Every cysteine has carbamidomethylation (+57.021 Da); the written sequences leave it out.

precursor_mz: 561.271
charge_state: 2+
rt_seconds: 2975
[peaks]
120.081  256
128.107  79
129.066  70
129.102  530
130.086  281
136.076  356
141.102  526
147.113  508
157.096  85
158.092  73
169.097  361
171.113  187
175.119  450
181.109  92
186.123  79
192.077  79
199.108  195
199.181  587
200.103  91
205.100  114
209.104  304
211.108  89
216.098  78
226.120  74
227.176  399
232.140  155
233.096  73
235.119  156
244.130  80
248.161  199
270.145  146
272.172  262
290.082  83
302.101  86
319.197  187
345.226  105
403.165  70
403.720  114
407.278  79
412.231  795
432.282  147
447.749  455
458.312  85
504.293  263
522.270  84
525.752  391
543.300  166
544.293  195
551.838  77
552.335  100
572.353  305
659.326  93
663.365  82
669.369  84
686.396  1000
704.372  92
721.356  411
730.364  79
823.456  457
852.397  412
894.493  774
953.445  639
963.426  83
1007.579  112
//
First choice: APTMCEIATK
Chance of being right: 99%
Elemental formula: C46H80N12O16S2
Monoisotopic mass: 1120.5257 Da
Share of listed intensity explained: 33%
Taxon: Bombyx mori
Order not shown by the fragments: C5-E6
Peak annotations: 129.102 = y1-18 | 130.086 = y1-17 | 141.102 = a2 | 147.113 = y1 | 169.097 = b2 | 248.161 = y2 | 270.145 = b3 | 319.197 = y3 | 403.165 = internal-CEI | 432.282 = y4 | 525.752 = y9(2+) | 544.293 = y5-17 | 721.356 = y6 | 852.397 = y7 | 953.445 = y8
Another precursor seems to contribute: ILAHNNLIGR, 2+, precursor 560.83. Ions: 175.119 = y1 | 227.176 = b2 | 232.140 = y2 | 345.226 = y3 | 458.312 = y4 | 572.353 = y5 | 686.396 = y6 | 823.456 = y7 | 894.493 = y8 | 1007.579 = y9

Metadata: Organism: Bombyx mori. Digest: trypsin. Mass spectrometer Orbitrap Exploris 480, fragmentation HCD.